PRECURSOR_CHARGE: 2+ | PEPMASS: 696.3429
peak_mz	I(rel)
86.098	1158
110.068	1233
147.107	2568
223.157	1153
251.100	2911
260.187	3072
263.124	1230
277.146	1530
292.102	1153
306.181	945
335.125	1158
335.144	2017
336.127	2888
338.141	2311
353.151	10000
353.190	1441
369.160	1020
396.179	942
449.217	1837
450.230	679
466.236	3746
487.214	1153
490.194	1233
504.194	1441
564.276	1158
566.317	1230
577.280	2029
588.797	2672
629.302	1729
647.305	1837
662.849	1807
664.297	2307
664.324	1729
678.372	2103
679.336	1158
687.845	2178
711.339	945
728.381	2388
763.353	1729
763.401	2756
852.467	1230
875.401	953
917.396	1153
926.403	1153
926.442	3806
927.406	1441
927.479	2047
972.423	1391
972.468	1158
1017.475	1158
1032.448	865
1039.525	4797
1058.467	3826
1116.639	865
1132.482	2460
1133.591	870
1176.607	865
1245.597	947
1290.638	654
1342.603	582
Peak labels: 86.098 [imm. L/I], 335.144 [b3-H2O], 336.127 [b3-NH3], 353.151 [b3], 449.217 [b4-NH3], 466.236 [b4], 577.280 [y5], 588.797 [y10^2], 629.302 [b5], 664.324 [y6], 711.339 [b6-NH3], 728.381 [b6], 926.442 [y8], 1017.475 [b9], 1039.525 [y9], 1132.482 [b10], 1176.607 [y10], 1245.597 [b11], 1290.638 [y11]
Likeliest peptide: TNHIYVSSDDIK
Assignment confidence: 0.99
Calculated mass: 1390.6729 Da; Share of listed intensity explained: 43%; Bonds covered: 10 of 11; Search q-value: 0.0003; Protein: Pre-mRNA-processing-splicing factor 8 (PRPF8, Q6P2Q9); Position in protein: 2087-2098; Order not shown by the fragments: S8-D9

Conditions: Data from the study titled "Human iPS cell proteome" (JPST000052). The biological source of the sample is Homo sapiens. Sample conditions: strain: 201B7 (induced pluripotent stem cell line); material: cells. Proteolysis: trypsin. The experiment used TripleTOF 5600 as its mass spectrometer.